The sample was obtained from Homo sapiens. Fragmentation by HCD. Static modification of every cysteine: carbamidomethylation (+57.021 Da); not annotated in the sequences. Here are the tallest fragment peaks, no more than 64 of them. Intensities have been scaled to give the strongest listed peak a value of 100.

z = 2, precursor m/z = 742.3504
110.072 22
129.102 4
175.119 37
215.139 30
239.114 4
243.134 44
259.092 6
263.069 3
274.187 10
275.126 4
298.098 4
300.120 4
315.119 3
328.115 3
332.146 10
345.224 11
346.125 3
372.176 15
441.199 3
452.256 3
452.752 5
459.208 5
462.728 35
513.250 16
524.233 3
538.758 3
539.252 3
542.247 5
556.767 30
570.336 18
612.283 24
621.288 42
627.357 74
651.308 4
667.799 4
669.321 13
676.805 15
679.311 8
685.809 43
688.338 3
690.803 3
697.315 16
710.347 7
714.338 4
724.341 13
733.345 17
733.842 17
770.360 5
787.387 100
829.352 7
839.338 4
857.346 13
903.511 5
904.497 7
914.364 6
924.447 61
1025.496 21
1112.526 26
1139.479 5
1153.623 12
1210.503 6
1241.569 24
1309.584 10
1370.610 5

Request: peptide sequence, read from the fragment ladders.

Precursor at m/z 742.3504 and 2+, hence neutral mass 1482.686 Da.

Here is the y series, read from the C-terminus and starting from water plus a proton (19.018):
y1 175.119: +156.101 = R
y2 274.187: +99.068 = V
y3 345.224: +71.037 = A
y5 570.336: +225.112 = possibly P + Q
y6 627.357: +57.021 = G
y7 787.387: +160.030 = C(+57.02)
y8 924.447: +137.060 = H
y9 1025.496: +101.049 = T
y10 1112.526: +87.030 = S
y11 1241.569: +129.043 = E
y12 1370.610: +129.041 = E
Step from the last y ion to MH+: 113.08 = L/I

From the N-terminus, the b series, with one proton (1.007) as its origin:
b2 243.134: +242.127 = possibly E + L/I, or K + N
b3 372.176: +129.042 = E
b4 459.208: +87.032 = S
b6 697.315: +238.107 = possibly H + T
b7 857.346: +160.031 = C(+57.02)
b8 914.364: +57.018 = G
b10 1139.479: +225.115 = possibly P + Q
b12 1309.584: +170.105 = possibly A + V, or G + L/I
How far from the last b ion to MH+ minus water? 156.10 = R

So far the sequence reads LEESTHCG[gap 225.115]AVR, with masses in place of the unread parts. Each L may be isoleucine.

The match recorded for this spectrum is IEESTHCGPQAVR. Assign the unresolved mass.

The gap of 225.115 is PQ, calculated 225.111.
Its calculated mass is 1482.689 Da, and the precursor gives 1482.686.

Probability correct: 99%
Assigned peaks:
* 787.39 = y7+
* 627.36 = y6+
* 924.45 = y8+
* 243.13 = b2+
* 685.81 = y12++
* 621.29 = y11++
* 175.12 = y1+
* 462.73 = y8++
* 556.77 = y10++
* 215.14 = a2+
* 1112.53 = y10+
* 1241.57 = y11+
* 612.28 = y11-H2O++
* 110.07 = immonium H
* 1025.50 = y9+
* 570.34 = y5+
* 733.84 = p-NH3++
* 733.35 = p-H2O++
* 513.25 = y9++
* 697.32 = b6+
* 372.18 = b3+
* 676.81 = y12-H2O++
* 669.32 = a6+
* 857.35 = b7+
* 345.22 = y3+
* 274.19 = y2+
* 1309.58 = b12+
* 679.31 = b6-H2O+
* 829.35 = a7+
* 259.09 = internal EE
* 914.36 = b8+
* 770.36 = y7-NH3+
* 1370.61 = y12+
* 542.25 = b5-H2O+
* 459.21 = b4+
* 1139.48 = b10+
* 239.11 = internal TH
* 839.34 = b7-H2O+
* 298.10 = internal HC
* 328.12 = internal EES-H2O
* 441.20 = b4-H2O+
* 346.13 = internal EES